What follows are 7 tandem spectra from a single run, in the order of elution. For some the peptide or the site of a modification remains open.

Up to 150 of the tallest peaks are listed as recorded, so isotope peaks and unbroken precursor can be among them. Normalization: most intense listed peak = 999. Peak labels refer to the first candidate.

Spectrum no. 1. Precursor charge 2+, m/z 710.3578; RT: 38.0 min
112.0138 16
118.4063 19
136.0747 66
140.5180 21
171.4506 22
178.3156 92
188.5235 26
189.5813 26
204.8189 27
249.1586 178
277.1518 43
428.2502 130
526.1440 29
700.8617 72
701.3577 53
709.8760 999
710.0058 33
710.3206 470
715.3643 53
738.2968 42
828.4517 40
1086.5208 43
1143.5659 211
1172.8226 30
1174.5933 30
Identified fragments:
m/z 1143.5659: y12
m/z 249.1586: a2
m/z 428.2502: y4
m/z 136.0747: immonium Y
m/z 715.3643: y7
m/z 277.1518: b2
m/z 828.4517: y8
ID: YLGGNSLESAPPSK [90%]
Molecular formula: C62H98N16O22

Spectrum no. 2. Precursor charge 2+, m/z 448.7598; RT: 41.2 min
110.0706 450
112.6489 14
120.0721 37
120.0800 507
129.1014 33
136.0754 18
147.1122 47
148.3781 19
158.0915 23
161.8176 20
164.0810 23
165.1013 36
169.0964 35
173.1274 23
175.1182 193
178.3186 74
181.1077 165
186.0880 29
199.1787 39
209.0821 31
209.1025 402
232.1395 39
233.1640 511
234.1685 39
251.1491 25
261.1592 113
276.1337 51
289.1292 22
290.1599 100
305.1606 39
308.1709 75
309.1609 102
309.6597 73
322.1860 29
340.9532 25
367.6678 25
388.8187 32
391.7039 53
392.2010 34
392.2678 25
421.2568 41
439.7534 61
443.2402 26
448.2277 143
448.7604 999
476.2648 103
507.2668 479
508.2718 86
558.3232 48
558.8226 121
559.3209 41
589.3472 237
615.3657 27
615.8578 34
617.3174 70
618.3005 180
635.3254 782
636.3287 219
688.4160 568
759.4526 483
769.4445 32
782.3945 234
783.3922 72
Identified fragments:
m/z 448.7604: prec²⁺
m/z 688.4160: y6
m/z 759.4526: y7
m/z 110.0706: immonium H
m/z 209.1025: b2
m/z 589.3472: y5
m/z 175.1182: y1
m/z 181.1077: a2
m/z 476.2648: y4
m/z 290.1599: b3-H2O
m/z 308.1709: b3
m/z 439.7534: prec-H2O²⁺
m/z 421.2568: b4
m/z 158.0915: y1-NH3
m/z 289.1292: y2-NH3
ID: HAVLGLMR [98%]
Molecular formula: C39H69N13O9S

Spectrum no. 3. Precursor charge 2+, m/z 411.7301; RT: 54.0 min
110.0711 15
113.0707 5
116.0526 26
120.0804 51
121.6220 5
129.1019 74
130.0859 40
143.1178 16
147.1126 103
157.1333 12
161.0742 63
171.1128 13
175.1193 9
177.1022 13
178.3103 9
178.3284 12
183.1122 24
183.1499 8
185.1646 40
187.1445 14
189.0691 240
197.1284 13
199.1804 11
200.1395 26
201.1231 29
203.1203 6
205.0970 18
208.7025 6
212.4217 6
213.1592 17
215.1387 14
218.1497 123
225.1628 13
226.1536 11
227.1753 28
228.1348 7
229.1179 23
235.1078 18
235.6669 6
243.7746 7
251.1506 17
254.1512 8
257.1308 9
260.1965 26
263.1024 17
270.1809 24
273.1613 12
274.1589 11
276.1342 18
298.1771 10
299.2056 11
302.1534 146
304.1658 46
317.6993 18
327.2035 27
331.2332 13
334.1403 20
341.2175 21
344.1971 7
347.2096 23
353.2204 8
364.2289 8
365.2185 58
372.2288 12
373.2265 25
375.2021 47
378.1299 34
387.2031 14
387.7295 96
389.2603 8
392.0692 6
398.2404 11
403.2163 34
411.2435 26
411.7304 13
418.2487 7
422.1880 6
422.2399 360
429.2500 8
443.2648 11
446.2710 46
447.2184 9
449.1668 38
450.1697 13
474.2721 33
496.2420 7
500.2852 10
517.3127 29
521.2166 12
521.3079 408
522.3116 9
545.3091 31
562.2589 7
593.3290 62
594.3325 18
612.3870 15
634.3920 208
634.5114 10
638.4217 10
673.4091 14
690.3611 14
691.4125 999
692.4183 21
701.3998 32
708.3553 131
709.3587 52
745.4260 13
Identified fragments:
m/z 691.4125: y7
m/z 521.3079: y5
m/z 422.2399: y4
m/z 189.0691: b2
m/z 634.3920: y6
m/z 302.1534: b3
m/z 218.1497: y2
m/z 147.1126: y1
m/z 129.1019: y1-H2O
m/z 161.0742: a2
m/z 365.2185: y3
m/z 120.0804: immonium F
m/z 375.2021: int(VGFA)
m/z 304.1658: int(VGF)
m/z 130.0859: y1-NH3
m/z 185.1646: int(LV-CO)
m/z 403.2163: prec-NH3²⁺
m/z 201.1231: y2-NH3
m/z 327.2035: int(GLVG)
m/z 200.1395: y2-H2O
m/z 270.1809: int(GLV)
m/z 347.2096: y3-H2O
m/z 692.4183: y7 isotope
m/z 317.6993: y6²⁺
m/z 276.1342: int(GFA)
m/z 205.0970: int(GF)
m/z 213.1592: int(LV)
m/z 143.1178: int(GL-CO)
m/z 177.1022: int(GF-CO)
m/z 171.1128: int(GL)
m/z 411.7304: prec²⁺
m/z 274.1589: a3
m/z 522.3116: y5 isotope
ID: MGLVGFAK [99%]
Molecular formula: C38H63N9O9S

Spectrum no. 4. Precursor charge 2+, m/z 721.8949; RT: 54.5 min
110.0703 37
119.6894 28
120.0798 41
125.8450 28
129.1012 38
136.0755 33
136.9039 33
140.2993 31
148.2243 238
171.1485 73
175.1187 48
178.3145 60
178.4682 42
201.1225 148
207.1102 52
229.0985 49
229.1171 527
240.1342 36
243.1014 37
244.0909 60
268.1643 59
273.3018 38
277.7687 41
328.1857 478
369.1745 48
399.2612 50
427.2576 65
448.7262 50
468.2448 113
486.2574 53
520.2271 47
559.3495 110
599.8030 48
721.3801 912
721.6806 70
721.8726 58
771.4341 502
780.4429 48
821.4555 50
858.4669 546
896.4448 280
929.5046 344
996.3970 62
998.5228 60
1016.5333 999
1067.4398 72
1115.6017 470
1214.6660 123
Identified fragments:
m/z 1016.5333: y10
m/z 858.4669: y8
m/z 229.1171: b2
m/z 771.4341: y7
m/z 328.1857: b3
m/z 1115.6017: y11
m/z 929.5046: y9
m/z 201.1225: a2
m/z 1214.6660: y12
m/z 559.3495: y5
m/z 427.2576: b4
m/z 998.5228: y10-H2O
m/z 399.2612: a4
m/z 175.1187: y1
ID: VEVVSASPDAVTLR [99%]
Molecular formula: C62H107N17O22

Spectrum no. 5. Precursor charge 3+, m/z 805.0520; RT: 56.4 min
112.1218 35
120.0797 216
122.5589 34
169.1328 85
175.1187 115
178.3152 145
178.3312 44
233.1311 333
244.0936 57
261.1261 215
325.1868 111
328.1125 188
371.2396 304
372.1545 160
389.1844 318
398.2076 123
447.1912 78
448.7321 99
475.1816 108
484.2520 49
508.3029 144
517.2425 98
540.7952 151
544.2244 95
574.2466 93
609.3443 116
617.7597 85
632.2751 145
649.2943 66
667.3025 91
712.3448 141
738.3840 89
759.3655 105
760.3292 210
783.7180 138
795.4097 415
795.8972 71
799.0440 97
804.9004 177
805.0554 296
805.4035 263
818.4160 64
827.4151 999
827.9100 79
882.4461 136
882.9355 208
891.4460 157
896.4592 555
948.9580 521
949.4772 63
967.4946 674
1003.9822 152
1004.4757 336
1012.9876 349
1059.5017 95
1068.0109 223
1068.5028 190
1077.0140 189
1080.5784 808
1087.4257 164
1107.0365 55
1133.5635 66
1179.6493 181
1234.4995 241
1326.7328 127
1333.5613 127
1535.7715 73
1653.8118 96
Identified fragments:
m/z 827.4151: y15²⁺
m/z 1080.5784: y10
m/z 967.4946: y9
m/z 896.4592: y8
m/z 948.9580: y17²⁺
m/z 795.4097: y7
m/z 1012.9876: y18²⁺
m/z 1004.4757: y18-NH3²⁺
m/z 233.1311: a2
m/z 389.1844: b3
m/z 371.2396: y3
m/z 805.0554: prec³⁺
m/z 1234.4995: b10
m/z 1068.0109: y19-H2O²⁺
m/z 120.0797: immonium F
m/z 261.1261: b2
m/z 760.3292: b6
m/z 882.9355: y16-NH3²⁺
m/z 1077.0140: y19²⁺
m/z 328.1125: int(PDD)
m/z 1179.6493: y11
m/z 1087.4257: b9
m/z 372.1545: b3-NH3
m/z 891.4460: y16²⁺
m/z 1003.9822: y18-H2O²⁺
m/z 540.7952: y10²⁺
m/z 632.2751: b5
m/z 508.3029: y4
m/z 783.7180: prec-CH4SO³⁺
m/z 882.4461: y16-H2O²⁺
m/z 1326.7328: y12
m/z 1333.5613: b11
m/z 398.2076: y7²⁺
m/z 609.3443: y5
m/z 175.1187: y1
m/z 325.1868: b3-CH4SO
m/z 475.1816: int(PDDF)
m/z 448.7321: y8²⁺
m/z 517.2425: b4
m/z 799.0440: prec-H2O³⁺
m/z 1653.8118: y15
m/z 574.2466: int(PDDFV)
m/z 738.3840: y6
m/z 827.9100: y15²⁺ isotope
m/z 1133.5635: y20²⁺
m/z 818.4160: y15-H2O²⁺
m/z 949.4772: y9-H2O
m/z 244.0936: int(QD)
m/z 484.2520: y9²⁺
ID: M(+15.99)LQQDQPDDFVLATGETHPVR [99%]
Molecular formula: C103H161N29O36S

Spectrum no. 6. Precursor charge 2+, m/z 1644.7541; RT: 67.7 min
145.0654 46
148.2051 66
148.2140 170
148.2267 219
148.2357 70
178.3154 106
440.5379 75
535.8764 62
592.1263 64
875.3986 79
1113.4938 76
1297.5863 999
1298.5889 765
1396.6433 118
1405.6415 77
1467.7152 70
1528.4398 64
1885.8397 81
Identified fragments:
m/z 1297.5863: y12
m/z 1298.5889: y12 isotope
m/z 1396.6433: y13
m/z 1113.4938: y10
m/z 1467.7152: y14
ID: DAIDSVAMASEASGVASTSAAVPSASETQSAYEK [60%]

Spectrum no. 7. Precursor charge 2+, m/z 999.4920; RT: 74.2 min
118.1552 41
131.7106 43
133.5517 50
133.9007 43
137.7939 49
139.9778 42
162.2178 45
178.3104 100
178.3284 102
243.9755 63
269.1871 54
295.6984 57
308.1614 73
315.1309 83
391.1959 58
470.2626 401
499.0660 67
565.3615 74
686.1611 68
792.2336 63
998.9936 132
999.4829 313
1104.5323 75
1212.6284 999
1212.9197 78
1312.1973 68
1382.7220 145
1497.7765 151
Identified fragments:
m/z 1212.6284: y12
m/z 470.2626: y4
m/z 1497.7765: y15
m/z 315.1309: b3
ID: NAESVDGLPGLEAAGFPPEK [90%]
Molecular formula: C88H136N22O31

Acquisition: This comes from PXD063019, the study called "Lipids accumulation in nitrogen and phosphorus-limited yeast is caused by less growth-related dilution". The study's record names Yarrowia lipolytica and Rhodotorula toruloides. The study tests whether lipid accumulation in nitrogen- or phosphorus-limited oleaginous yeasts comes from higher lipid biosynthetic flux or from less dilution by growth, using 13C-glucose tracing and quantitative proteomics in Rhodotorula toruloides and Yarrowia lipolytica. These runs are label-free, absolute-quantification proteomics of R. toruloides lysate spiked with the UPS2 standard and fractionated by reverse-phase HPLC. The sample: strain: IFO0880; material: cells; method: label-free data-dependent acquisition, Orbitrap Fusion Lumos. Digestion was done with trypsin. Fragmentation: HCD.